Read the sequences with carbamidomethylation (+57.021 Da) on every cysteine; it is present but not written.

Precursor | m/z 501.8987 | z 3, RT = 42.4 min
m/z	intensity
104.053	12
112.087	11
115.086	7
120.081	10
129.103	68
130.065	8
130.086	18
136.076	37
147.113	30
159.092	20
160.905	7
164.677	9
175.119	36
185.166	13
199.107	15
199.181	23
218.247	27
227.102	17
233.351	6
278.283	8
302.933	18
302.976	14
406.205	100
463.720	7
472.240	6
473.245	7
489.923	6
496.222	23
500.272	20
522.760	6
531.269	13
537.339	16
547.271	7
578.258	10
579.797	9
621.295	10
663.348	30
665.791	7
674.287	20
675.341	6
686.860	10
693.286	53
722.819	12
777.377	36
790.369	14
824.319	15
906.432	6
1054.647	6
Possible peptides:
* RYEEDMYWRR (99%)
Monoisotopic mass: 1502.6725 Da
Precursor error: +1.2 ppm
Explained intensity: 43%
Cleavages seen: 5 of 9
Fragment assignments: 406.205 = y5(2+) | 693.286 = b5 | 136.076 = imm(Y) | 175.119 = y1 | 496.222 = parent-NH3(3+) | 674.287 = y9(2+) | 159.092 = imm(W) | 500.272 = y3-NH3 | 824.319 = b6 | 104.053 = imm(M) | 112.087 = imm(R-NH3) | 578.258 = b4 | 665.791 = y9-NH3(2+) | 463.720 = y6(2+)

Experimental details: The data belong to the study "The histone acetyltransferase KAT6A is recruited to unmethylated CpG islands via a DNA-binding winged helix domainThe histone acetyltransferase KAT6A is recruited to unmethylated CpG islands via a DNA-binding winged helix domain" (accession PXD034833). Taxonomy: Homo sapiens. Sample conditions: strain: HEK293; material: cells; extract: FLAG immunoprecipitation. Peptides were produced with trypsin as the protease. Spectra from Q Exactive HF, fragmentation method HCD.